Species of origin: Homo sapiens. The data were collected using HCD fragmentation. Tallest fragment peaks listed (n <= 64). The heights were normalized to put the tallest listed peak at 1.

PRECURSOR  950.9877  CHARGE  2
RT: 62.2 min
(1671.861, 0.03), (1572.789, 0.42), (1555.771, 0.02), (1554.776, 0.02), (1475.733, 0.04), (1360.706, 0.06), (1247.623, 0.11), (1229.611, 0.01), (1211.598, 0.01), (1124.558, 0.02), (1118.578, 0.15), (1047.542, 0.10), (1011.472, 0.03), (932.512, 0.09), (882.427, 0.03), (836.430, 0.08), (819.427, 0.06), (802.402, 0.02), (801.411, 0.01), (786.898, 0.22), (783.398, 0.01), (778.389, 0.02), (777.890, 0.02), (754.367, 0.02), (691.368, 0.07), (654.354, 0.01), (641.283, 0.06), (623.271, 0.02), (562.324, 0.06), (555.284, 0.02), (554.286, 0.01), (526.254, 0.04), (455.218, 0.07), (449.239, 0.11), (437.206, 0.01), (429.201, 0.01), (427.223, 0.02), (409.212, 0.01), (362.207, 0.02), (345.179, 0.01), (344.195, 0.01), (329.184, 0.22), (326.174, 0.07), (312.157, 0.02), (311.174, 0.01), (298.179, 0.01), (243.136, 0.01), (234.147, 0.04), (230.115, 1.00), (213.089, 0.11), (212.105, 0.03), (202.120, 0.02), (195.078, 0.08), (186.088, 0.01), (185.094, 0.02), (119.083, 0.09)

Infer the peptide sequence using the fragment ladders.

The neutral mass is 1899.961 Da for the 2+ precursor at m/z 950.9877.

y series read C-terminus first; origin at water plus a proton (19.018):
y2 234.147: +215.129 = a gap that fits K + S (order open)
y3 362.207: +128.060 = Q
y4 449.239: +87.032 = S
y5 562.324: +113.085 = L/I
y6 691.368: +129.044 = E
y7 819.427: +128.059 = Q
y8 932.512: +113.085 = L/I
y9 1047.542: +115.030 = D
y10 1118.578: +71.036 = A
y11 1247.623: +129.045 = E
y12 1360.706: +113.083 = L/I
y13 1475.733: +115.027 = D
y14 1572.789: +97.056 = P
y15 1671.861: +99.072 = V
Delta (MH+ - last y): 229.11 = a gap that fits Q + T (order open)

b-ion series, N-terminus onward, starting at 1.007 (a proton):
b2 230.115: +229.108 = a gap that fits Q + T (order open)
b3 329.184: +99.069 = V
b? 654.354: +325.170 = an unassigned stretch
b? 783.398: +129.044 = E

Partial sequence: <gap 229.108>VPDLEADLQELSQ<gap 215.129>. L is written for L/I.

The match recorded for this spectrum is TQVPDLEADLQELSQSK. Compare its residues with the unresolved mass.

TQ weighs 229.106, for the gap of 229.108.
SK weighs 215.127, for the gap of 215.129.
Whole peptide: calculated 1899.943 Da, measured 1899.961.

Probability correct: 99%
Peak identities: 202.120 = a2, 212.105 = b2-18, 213.089 = b2-17, 230.115 = b2, 234.147 = y2, 243.136 = internal-LE, 311.174 = b3-18, 312.157 = b3-17, 326.174 = internal-PDL, 329.184 = b3, 344.195 = y3-18, 345.179 = y3-17, 362.207 = y3, 409.212 = b4-17, 429.201 = internal-DLEA, 449.239 = y4, 455.218 = internal-PDLE, 526.254 = internal-PDLEA, 562.324 = y5, 641.283 = internal-PDLEAD, 654.354 = b6, 691.368 = y6, 777.890 = y14-18(2+), 778.389 = y14-17(2+), 783.398 = b7, 786.898 = y14(2+), 801.411 = y7-18, 802.402 = y7-17, 819.427 = y7, 836.430 = y15(2+), 932.512 = y8, 1047.542 = y9, 1118.578 = y10, 1229.611 = y11-18, 1247.623 = y11, 1360.706 = y12, 1475.733 = y13, 1554.776 = y14-18, 1555.771 = y14-17, 1572.789 = y14, 1671.861 = y15